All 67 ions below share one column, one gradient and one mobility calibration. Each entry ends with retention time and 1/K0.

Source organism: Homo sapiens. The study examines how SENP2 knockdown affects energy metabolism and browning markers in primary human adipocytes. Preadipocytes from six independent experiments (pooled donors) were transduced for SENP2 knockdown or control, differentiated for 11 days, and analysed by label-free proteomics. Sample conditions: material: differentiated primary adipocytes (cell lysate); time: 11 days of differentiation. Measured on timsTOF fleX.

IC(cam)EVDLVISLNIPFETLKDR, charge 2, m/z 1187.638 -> 1/K0 1.406, RT 78.8 min
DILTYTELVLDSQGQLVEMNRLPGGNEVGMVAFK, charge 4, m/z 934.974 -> 1/K0 1.108, RT 79.8 min
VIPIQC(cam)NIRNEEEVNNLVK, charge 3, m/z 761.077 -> 1/K0 0.955, RT 35.5 min
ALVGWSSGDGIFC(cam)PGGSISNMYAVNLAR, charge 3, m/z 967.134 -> 1/K0 1.004, RT 75.3 min
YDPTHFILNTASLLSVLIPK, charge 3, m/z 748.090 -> 1/K0 0.983, RT 81.2 min
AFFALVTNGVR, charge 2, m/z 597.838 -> 1/K0 0.936, RT 50.6 min
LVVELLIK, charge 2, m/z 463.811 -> 1/K0 0.786, RT 43.6 min
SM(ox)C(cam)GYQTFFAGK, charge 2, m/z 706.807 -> 1/K0 0.943, RT 32.8 min
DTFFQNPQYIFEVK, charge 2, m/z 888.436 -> 1/K0 1.063, RT 66.6 min
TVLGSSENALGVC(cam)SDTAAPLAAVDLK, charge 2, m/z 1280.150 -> 1/K0 1.304, RT 54.2 min
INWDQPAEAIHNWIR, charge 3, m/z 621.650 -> 1/K0 0.858, RT 60.8 min
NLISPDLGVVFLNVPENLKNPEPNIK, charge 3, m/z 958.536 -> 1/K0 0.981, RT 74.0 min
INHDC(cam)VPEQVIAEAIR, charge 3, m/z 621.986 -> 1/K0 0.810, RT 44.7 min
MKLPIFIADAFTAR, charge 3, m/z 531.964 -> 1/K0 0.784, RT 70.7 min
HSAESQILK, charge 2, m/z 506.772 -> 1/K0 0.812, RT 5.2 min
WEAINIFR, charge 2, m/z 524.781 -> 1/K0 0.837, RT 54.8 min
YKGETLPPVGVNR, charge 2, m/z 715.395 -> 1/K0 0.962, RT 13.5 min
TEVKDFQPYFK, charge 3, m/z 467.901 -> 1/K0 0.798, RT 28.5 min
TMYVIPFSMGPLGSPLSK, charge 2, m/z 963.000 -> 1/K0 1.116, RT 76.6 min
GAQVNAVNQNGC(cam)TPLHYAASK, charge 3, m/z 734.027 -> 1/K0 0.901, RT 15.3 min
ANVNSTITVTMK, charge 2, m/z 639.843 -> 1/K0 0.910, RT 18.7 min
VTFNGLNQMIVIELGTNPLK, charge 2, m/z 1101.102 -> 1/K0 1.235, RT 79.4 min
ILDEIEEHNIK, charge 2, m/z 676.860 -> 1/K0 0.970, RT 19.0 min
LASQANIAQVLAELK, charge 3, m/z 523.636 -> 1/K0 0.784, RT 67.8 min
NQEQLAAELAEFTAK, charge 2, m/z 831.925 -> 1/K0 1.055, RT 57.7 min
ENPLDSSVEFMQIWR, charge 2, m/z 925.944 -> 1/K0 1.051, RT 78.3 min
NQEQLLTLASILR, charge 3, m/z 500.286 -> 1/K0 0.778, RT 72.2 min
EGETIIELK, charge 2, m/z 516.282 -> 1/K0 0.834, RT 27.3 min
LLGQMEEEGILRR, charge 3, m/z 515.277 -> 1/K0 0.793, RT 31.7 min
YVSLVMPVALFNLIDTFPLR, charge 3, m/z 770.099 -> 1/K0 0.903, RT 81.5 min
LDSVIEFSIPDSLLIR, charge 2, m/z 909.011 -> 1/K0 1.111, RT 79.2 min
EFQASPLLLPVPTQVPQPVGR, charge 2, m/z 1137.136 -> 1/K0 1.213, RT 62.9 min
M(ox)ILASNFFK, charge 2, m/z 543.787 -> 1/K0 0.858, RT 44.2 min
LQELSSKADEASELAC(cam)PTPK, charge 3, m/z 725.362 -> 1/K0 0.951, RT 21.1 min
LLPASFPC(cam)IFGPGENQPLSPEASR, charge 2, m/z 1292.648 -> 1/K0 1.290, RT 68.3 min
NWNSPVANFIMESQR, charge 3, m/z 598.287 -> 1/K0 0.837, RT 64.2 min
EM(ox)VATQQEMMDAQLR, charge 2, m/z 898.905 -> 1/K0 1.052, RT 25.5 min
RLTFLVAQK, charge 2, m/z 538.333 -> 1/K0 0.868, RT 23.4 min
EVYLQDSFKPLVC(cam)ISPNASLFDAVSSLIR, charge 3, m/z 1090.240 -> 1/K0 1.115, RT 80.0 min
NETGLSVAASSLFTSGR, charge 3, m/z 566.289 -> 1/K0 0.892, RT 49.9 min
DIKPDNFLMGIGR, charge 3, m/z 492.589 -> 1/K0 0.771, RT 50.6 min
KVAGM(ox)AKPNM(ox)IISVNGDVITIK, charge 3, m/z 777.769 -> 1/K0 0.931, RT 33.1 min
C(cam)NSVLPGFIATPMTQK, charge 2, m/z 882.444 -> 1/K0 1.066, RT 50.8 min
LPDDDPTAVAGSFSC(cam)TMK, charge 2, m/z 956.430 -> 1/K0 1.116, RT 38.8 min
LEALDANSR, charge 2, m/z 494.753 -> 1/K0 0.815, RT 7.1 min
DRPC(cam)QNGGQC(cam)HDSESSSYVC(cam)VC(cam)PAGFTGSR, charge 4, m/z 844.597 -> 1/K0 0.868, RT 22.7 min
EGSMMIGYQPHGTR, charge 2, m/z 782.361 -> 1/K0 0.989, RT 15.7 min
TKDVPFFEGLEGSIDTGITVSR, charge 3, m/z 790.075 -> 1/K0 0.908, RT 63.8 min
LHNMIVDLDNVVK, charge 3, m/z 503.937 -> 1/K0 0.727, RT 44.3 min
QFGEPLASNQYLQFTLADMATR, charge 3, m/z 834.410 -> 1/K0 1.026, RT 75.7 min
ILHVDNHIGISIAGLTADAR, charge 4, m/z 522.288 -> 1/K0 0.829, RT 47.0 min
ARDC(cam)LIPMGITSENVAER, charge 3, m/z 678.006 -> 1/K0 0.864, RT 36.7 min
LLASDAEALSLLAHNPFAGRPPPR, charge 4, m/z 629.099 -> 1/K0 0.847, RT 62.7 min
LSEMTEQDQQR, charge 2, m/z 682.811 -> 1/K0 0.908, RT 5.6 min
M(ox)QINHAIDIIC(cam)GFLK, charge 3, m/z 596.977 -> 1/K0 0.830, RT 66.4 min
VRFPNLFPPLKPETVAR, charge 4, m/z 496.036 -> 1/K0 0.832, RT 48.3 min
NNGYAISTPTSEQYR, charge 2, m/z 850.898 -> 1/K0 1.020, RT 17.9 min
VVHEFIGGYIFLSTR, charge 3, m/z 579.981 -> 1/K0 0.804, RT 56.2 min
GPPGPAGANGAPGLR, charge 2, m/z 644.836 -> 1/K0 0.928, RT 9.7 min
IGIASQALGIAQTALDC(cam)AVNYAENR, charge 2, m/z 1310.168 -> 1/K0 1.307, RT 80.7 min
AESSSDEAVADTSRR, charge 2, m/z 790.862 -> 1/K0 1.048, RT 4.9 min
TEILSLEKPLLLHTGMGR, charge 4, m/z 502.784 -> 1/K0 0.839, RT 46.4 min
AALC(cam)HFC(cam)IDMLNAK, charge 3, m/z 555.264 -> 1/K0 0.832, RT 43.6 min
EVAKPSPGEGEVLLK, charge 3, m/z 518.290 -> 1/K0 0.830, RT 17.6 min
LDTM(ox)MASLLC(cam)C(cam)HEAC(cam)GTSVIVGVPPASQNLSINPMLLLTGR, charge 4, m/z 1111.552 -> 1/K0 1.026, RT 79.2 min
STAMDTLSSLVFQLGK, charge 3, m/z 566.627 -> 1/K0 0.849, RT 79.7 min
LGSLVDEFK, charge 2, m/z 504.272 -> 1/K0 0.829, RT 36.4 min